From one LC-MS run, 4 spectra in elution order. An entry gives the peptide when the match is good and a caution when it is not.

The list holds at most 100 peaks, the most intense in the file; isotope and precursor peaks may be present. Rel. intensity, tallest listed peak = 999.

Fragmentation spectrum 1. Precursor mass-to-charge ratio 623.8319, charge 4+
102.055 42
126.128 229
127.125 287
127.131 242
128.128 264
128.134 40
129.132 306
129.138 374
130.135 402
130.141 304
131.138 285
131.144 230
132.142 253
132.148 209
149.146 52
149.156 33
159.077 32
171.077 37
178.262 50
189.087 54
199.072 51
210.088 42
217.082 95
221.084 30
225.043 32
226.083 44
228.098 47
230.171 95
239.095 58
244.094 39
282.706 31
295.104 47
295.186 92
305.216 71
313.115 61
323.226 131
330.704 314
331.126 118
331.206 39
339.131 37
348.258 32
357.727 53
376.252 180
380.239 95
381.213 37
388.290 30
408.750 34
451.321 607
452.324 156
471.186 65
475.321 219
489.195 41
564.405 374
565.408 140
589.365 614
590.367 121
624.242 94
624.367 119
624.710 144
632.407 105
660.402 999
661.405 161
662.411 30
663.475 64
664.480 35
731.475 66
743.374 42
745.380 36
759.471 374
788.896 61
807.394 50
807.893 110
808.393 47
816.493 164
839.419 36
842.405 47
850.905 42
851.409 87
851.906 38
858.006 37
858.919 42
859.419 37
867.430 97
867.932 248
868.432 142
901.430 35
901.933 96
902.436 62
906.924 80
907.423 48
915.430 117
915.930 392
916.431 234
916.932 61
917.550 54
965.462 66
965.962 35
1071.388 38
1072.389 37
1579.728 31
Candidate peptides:
* (tmtpro)-AVNAVGTSENSQESEVIK(tmtpro) + a sodium ion in place of a proton (+21.982 Da) (site open) | very likely, 90%
What each peak is: 660.402 b(4)+, 589.365 b(3)+, 451.321 y(1)+, 130.135 reporter ion, 564.405 y(2)+, 759.471 b(5)+, 129.138 reporter ion, 129.132 reporter ion, 130.141 reporter ion, 127.125 reporter ion, 131.138 reporter ion, 128.128 reporter ion, 132.142 reporter ion, 127.131 reporter ion, 131.144 reporter ion, 126.128 reporter ion, 475.321 b(2)+, 132.148 reporter ion, 376.252 b(1)+, 816.493 b(6)+, 661.405 b(4)+ 13C, 452.324 y(1)+ 13C, 565.408 y(2)+ 13C, 590.367 b(3)+ 13C, 632.407 a(4)+, 867.430 y(13)++, 217.082 internal-ES, 305.216 cleaved tag, 731.475 a(5)+, 663.475 y(3)+, 189.087 internal-TS, 199.072 internal-ES-H2O, 858.919 y(13)-NH3++, 102.055 imm. E, 128.134 reporter ion, 171.077 internal-TS-H2O, 859.419 y(13)-NH3++ 13C, 664.480 y(3)+ 13C, 348.258 a(1)+, 159.077 internal-GT, 282.706 y(2)++, 662.411 b(4)+ 13C2

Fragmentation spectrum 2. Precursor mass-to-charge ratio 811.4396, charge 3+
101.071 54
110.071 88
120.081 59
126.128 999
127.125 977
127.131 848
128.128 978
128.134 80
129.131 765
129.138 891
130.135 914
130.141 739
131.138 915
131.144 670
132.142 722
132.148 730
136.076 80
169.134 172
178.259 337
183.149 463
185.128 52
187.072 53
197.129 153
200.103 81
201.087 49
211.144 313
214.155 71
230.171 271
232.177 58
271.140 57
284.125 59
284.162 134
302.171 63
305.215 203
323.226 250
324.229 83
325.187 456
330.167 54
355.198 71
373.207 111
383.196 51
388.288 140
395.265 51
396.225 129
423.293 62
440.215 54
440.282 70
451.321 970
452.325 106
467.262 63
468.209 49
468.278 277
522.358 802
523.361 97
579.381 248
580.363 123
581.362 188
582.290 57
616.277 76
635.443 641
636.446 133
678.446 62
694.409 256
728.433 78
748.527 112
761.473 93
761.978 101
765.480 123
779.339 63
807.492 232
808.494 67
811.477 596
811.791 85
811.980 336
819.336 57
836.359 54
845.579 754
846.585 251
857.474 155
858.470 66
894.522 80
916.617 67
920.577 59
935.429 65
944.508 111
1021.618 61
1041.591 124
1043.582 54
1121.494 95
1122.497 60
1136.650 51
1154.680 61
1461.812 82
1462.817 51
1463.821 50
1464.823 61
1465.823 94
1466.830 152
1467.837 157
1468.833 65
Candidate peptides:
* VAAENMYGVGEPVQAAPIIAK(tmtpro) | very likely, 90%
Modified residues: a TMTpro tag on K21; Elemental formula: C103[13C]7H179N25[15N]2O32S; Precursor error: -5.6 ppm; Residues whose order the peaks leave open: V1-M6, G10-E11, P12-A15
What each peak is: 126.128 reporter ion, 128.128 reporter ion, 127.125 reporter ion, 451.321 y(1)+, 131.138 reporter ion, 130.135 reporter ion, 129.138 reporter ion, 127.131 reporter ion, 522.358 y(2)+, 129.131 reporter ion, 845.579 y(5)+, 130.141 reporter ion, 132.148 reporter ion, 132.142 reporter ion, 131.144 reporter ion, 635.443 y(3)+, 325.187 internal-PVQ, 846.585 y(5)+ 13C, 305.215 cleaved tag, 636.446 y(3)+ 13C, 396.225 internal-PVQA, 748.527 y(4)+, 452.325 y(1)+ 13C, 523.361 y(2)+ 13C, 1121.494 b(11)+, 324.229 internal-PII, 136.076 imm. Y, 128.134 reporter ion, 616.277 b(6)+, 214.155 a(3)+, 916.617 y(6)+, 935.429 b(9)+, 779.339 b(7)+, 467.262 internal-PVQAA, 423.293 y(5)++, 1122.497 b(11)+ 13C, 284.125 internal-GEP, 271.140 internal-QAA, 819.336 b(8)-NH3+, 836.359 b(8)+, 101.071 imm. Q, 395.265 internal-APII, 383.196 internal-VGEP, 468.209 b(5)-NH3+

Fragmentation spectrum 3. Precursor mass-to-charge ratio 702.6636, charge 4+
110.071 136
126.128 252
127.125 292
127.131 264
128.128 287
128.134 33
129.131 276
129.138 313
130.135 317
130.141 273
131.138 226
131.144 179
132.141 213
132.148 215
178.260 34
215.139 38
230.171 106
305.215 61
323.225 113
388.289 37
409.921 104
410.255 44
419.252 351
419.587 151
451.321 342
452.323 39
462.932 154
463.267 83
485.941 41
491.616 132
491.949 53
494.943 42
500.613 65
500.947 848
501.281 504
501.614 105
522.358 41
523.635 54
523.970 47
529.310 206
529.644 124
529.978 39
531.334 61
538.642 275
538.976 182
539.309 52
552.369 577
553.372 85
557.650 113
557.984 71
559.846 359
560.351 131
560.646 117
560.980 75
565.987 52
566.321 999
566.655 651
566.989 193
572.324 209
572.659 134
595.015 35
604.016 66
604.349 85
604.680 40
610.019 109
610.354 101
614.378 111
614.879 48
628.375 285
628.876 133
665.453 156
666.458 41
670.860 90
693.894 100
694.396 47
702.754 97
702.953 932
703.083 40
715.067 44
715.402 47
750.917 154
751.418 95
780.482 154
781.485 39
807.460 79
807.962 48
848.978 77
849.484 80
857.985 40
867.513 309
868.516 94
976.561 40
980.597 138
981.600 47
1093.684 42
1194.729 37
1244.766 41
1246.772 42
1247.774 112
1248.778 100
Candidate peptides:
* (tmtpro)-K(tmtpro)N(-nh3)GGLGHMNITLLSDITK(tmtpro) | likely, 70%
What each peak is: 500.947 b(9)+++, 552.369 y(2)+, 501.281 b(9)+++ 13C, 559.846 b(6)++, 419.252 b(7)+++, 451.321 y(1)+, 130.135 reporter ion, 129.138 reporter ion, 867.513 y(5)+, 127.125 reporter ion, 128.128 reporter ion, 628.375 b(7)++, 129.131 reporter ion, 538.642 b(10)+++, 130.141 reporter ion, 127.131 reporter ion, 126.128 reporter ion, 131.138 reporter ion, 132.148 reporter ion, 132.141 reporter ion, 572.324 b(11)+++, 538.976 b(10)+++ 13C, 131.144 reporter ion, 665.453 y(3)+, 462.932 b(8)+++, 750.917 b(9)++, 780.482 y(4)+, 419.587 b(7)+++ 13C, 980.597 y(6)+, 110.071 imm. H, 572.659 b(11)+++ 13C, 628.876 b(7)++ 13C, 560.351 b(6)++ 13C, 610.019 b(12)+++, 501.614 b(9)+++ 13C2, 610.354 b(12)+++ 13C, 693.894 b(8)++, 751.418 b(9)++ 13C, 868.516 y(5)+ 13C, 553.372 y(2)+ 13C, 463.267 b(8)+++ 13C, 849.484 b(11)-H2O++ 13C, 807.460 b(10)++, 848.978 b(11)-H2O++, 305.215 cleaved tag, 531.334 b(5)++, 539.309 b(10)+++ 13C2, 807.962 b(10)++ 13C, 715.402 b(15)+++ 13C, 694.396 b(8)++ 13C, 981.600 y(6)+ 13C, 715.067 b(15)+++, 1093.684 y(7)+, 666.458 y(3)+ 13C, 857.985 b(11)++, 781.485 y(4)+ 13C, 452.323 y(1)+ 13C, 215.139 internal-IT, 1194.729 y(8)+, 128.134 reporter ion

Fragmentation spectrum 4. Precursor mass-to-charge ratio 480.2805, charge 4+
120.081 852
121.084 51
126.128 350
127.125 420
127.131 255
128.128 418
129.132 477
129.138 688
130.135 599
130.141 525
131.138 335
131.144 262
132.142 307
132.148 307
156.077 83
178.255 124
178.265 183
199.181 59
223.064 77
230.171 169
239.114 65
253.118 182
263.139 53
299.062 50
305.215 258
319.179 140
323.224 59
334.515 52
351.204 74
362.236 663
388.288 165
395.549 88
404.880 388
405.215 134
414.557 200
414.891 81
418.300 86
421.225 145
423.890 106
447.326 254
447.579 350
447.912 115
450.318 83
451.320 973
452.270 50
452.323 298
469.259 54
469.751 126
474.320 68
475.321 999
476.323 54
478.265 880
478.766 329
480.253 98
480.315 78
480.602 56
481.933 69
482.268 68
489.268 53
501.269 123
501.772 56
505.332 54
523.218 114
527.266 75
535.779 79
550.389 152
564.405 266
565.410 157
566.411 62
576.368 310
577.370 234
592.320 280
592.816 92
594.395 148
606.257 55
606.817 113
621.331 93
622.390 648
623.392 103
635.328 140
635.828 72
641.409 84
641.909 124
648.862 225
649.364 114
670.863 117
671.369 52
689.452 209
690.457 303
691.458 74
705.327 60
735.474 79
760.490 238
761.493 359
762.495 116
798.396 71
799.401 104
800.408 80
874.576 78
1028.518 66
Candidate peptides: no peptide assigned

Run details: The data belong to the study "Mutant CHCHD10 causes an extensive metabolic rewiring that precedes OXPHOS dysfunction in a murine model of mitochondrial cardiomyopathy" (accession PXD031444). The sample was sourced from Mus musculus. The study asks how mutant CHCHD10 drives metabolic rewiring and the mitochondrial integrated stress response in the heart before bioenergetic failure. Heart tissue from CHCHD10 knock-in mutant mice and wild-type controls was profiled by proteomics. The digestion used trypsin. Tandem mass spectra were obtained on Orbitrap Fusion Lumos by means of HCD fragmentation.